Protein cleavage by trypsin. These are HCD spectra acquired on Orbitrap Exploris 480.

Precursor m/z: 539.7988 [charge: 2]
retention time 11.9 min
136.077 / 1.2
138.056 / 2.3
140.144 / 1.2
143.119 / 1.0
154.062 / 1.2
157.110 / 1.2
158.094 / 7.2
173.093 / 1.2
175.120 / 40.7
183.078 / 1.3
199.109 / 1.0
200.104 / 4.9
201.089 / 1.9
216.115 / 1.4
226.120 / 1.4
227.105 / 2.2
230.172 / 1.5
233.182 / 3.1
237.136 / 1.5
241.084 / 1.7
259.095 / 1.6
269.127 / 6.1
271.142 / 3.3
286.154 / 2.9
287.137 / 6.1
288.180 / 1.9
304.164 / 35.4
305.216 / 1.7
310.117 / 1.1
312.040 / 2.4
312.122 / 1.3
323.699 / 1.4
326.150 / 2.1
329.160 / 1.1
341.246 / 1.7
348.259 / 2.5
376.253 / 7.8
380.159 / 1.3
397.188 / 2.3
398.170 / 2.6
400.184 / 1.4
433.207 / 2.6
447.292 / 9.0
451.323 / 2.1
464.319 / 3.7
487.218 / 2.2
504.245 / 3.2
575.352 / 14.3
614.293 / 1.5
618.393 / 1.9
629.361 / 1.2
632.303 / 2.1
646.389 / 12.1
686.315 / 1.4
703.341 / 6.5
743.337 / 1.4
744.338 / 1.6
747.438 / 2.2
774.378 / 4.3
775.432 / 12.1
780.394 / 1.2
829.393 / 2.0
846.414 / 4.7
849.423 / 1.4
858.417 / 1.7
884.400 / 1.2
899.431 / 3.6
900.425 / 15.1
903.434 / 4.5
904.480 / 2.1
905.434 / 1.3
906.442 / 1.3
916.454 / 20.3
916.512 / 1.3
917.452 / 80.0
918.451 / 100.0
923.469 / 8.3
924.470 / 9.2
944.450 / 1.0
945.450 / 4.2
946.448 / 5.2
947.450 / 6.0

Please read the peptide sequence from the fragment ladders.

The uncharged mass of the precursor at m/z 539.7988 (2+) is 1077.583 Da.

From the C-terminus, the y series, with water plus one proton (19.018) as its origin:
y1 175.120: +156.102 = R
y2 304.164: +129.044 = E
y3 433.207: +129.043 = E
y4 504.245: +71.038 = A
y5 632.303: +128.058 = Q
y6 703.341: +71.038 = A
MH+ exceeds the last y ion by 375.25, corresponding to A with the terminal +304.21

The b ions, taken from the N-terminus, build up from a proton (1.007):
b1 376.253: +375.246 = A with the terminal +304.21
b2 447.292: +71.039 = A
b3 575.352: +128.060 = Q
b4 646.389: +71.037 = A
b5 775.432: +129.043 = E
b6 904.480: +129.048 = E
Mass difference, last b ion to MH+ minus H2O: 156.10 = R

Peptide matched to the spectrum: [TMTpro]-AAQAEER, computed mass 1077.574 Da.

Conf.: very high, 99%
Fragment matches: {"175.120": "y1+", "304.164": "y2+", "433.207": "y3+", "504.245": "y4+", "632.303": "y5+", "703.341": "y6+", "376.253": "b1+", "447.292": "b2+", "575.352": "b3+", "646.389": "b4+", "775.432": "b5+", "904.480": "b6+", "157.110": "y1-H2O+", "158.094": "y1-NH3+", "286.154": "y2-H2O+", "287.137": "y2-NH3+", "487.218": "y4-NH3+", "614.293": "y5-H2O+", "686.315": "y6-NH3+", "629.361": "b4-NH3+", "348.259": "a1+", "618.393": "a4+", "747.438": "a5+", "271.142": "AQA internal", "400.184": "AQAE internal", "305.216": "whole tag"}